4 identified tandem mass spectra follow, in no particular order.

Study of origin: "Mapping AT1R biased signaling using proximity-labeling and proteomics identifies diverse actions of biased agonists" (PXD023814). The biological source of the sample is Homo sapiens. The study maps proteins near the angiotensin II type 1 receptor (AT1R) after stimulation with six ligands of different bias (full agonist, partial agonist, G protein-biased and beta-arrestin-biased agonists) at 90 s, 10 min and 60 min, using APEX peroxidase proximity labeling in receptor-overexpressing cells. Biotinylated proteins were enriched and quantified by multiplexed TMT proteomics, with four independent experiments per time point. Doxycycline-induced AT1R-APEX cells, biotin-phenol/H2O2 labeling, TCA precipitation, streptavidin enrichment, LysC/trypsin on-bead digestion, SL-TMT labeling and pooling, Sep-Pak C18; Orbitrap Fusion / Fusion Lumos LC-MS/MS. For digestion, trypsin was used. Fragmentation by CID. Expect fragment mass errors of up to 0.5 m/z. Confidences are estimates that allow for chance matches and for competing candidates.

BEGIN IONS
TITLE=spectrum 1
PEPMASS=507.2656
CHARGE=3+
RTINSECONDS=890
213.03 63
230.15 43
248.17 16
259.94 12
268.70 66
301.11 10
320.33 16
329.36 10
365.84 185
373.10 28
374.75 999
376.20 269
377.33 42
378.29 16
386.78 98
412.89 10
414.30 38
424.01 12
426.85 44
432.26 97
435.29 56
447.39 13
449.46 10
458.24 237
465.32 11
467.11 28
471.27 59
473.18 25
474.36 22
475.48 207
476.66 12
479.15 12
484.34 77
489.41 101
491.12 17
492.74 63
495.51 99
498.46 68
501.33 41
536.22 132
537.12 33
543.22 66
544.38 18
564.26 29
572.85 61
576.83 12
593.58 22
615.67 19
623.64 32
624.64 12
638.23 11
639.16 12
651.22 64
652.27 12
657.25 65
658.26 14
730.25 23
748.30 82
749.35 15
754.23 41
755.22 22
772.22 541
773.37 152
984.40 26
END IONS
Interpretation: [+229.1629]-ALENDPDC[+57.0215]K[+229.1629]
Conf.: very strong, 99%
Other possibilities: nothing close
Mods: a TMT 6/10/11-plex tag on the N-terminus, carbamidomethylation on C8 and a TMT 6/10/11-plex tag on K9
Source protein: Plastin-1 (PLS1, Q14651)
Position in protein: 135-143
Taxon: Homo sapiens
Ion assignments:
374.75	y4²⁺
772.22	b5
376.20	y1
365.84	y4-H2O²⁺
773.37	b5 13C
536.22	y2
489.41	y6²⁺
386.78	b5²⁺
432.26	y5²⁺
748.30	y4
268.70	y2²⁺
543.22	b3
657.25	b4
651.22	y3
492.74	b7²⁺
572.85	b8²⁺
435.29	b6²⁺
377.33	y1 13C
414.30	b2
537.12	y2 13C
984.40	b7
730.25	y4-H2O
544.38	b3 13C
749.35	y4 13C
658.26	b4 13C
652.27	y3 13C

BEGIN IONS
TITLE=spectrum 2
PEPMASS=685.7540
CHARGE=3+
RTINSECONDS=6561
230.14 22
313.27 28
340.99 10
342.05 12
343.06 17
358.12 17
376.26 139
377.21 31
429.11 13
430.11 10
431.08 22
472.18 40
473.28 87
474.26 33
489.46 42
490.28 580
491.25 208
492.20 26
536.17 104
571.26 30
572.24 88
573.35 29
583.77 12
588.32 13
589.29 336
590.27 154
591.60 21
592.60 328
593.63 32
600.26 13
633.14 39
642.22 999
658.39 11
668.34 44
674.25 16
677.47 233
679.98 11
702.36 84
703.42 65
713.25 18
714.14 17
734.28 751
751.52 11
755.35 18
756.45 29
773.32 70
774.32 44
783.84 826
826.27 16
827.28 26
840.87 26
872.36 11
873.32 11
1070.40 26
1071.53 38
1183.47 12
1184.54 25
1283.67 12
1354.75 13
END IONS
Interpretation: [+229.1629]-EQLLLDELVALVNK[+229.1629]
Conf.: very strong, 99%
Other possibilities: nothing close
Mods: a TMT 6/10/11-plex tag on the N-terminus and a TMT 6/10/11-plex tag on K14
Source protein: EH domain-binding protein 1 (EHBP1, Q8NDI1)
Position in protein: 1175-1188
Taxon: Homo sapiens
Ion assignments:
642.22	b9²⁺
783.84	b12²⁺
734.28	b11²⁺
490.28	y2
589.29	y3
592.60	b8²⁺
677.47	b10²⁺
491.25	y2 13C
590.27	y3 13C
376.26	y1
536.17	b7²⁺
572.24	a3 or y3-NH3
473.28	y2-NH3
702.36	y4
773.32	y5
668.34	b10-H2O²⁺
774.32	y5 13C
472.18	y2-H2O
474.26	y2-NH3 13C
377.21	y1 13C
571.26	y3-H2O
756.45	y5-NH3
1070.40	b7
600.26	b3

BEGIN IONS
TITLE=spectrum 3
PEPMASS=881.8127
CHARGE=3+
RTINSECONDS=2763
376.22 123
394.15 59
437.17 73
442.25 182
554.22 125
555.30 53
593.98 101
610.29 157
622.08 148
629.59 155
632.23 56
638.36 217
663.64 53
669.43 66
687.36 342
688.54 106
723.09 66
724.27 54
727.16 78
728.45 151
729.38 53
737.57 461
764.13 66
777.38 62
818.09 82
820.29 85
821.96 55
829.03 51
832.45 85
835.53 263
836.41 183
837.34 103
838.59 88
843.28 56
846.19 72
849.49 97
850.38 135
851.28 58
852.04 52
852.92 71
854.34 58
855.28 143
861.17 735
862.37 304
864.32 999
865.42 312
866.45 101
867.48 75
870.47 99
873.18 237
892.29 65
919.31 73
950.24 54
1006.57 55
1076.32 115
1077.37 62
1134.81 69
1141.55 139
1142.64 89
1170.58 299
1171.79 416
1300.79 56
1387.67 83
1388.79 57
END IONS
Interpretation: [+229.1629]-GPSAAGGHPGPAASEPVLPPLPGPQR
Conf.: strong, 90%
Other possibilities: nothing close
Mods: a TMT 6/10/11-plex tag on the N-terminus
Source protein: PIDD1 alternative open reading frame protein (PIDD1, C0HMD6)
Position in protein: 84-109
Taxon: Homo sapiens
Ion assignments:
864.32	b8
861.17	y8
737.57	b15²⁺
865.42	b8 13C
862.37	y8 13C
1170.58	y11
835.53	b17²⁺
629.59	b13²⁺
728.45	b15-H2O²⁺
554.22	y5
593.98	b12²⁺
727.16	b7
555.30	y5 13C

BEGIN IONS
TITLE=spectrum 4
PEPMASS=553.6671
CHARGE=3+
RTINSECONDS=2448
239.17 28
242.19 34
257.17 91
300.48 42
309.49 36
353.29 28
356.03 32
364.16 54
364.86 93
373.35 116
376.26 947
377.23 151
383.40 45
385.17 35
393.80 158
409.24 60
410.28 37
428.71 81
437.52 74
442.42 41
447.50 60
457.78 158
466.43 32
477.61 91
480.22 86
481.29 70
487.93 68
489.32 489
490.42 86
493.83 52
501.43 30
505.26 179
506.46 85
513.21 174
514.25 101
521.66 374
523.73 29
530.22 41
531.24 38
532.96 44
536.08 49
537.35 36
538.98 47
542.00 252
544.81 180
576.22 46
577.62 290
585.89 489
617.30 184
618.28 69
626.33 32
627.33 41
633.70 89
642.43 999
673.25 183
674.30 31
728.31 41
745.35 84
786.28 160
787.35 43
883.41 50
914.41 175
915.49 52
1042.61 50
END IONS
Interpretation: [+229.1629]-LNSELQQQLK[+229.1629]
Conf.: very strong, 99%
Other possibilities: nothing close
Mods: a TMT 6/10/11-plex tag on the N-terminus and a TMT 6/10/11-plex tag on K10
Ion assignments:
642.43	b9²⁺
376.26	y1
489.32	y2
585.89	b8²⁺
521.66	b7²⁺
617.30	y3
673.25	b4
914.41	b6
786.28	b5
457.78	b6²⁺
393.80	b5²⁺
377.23	y1 13C
373.35	y4²⁺
490.42	y2 13C
745.35	y4
618.28	y3 13C
493.83	y6²⁺
915.49	b6 13C
1042.61	b7
787.35	b5 13C
674.30	b4 13C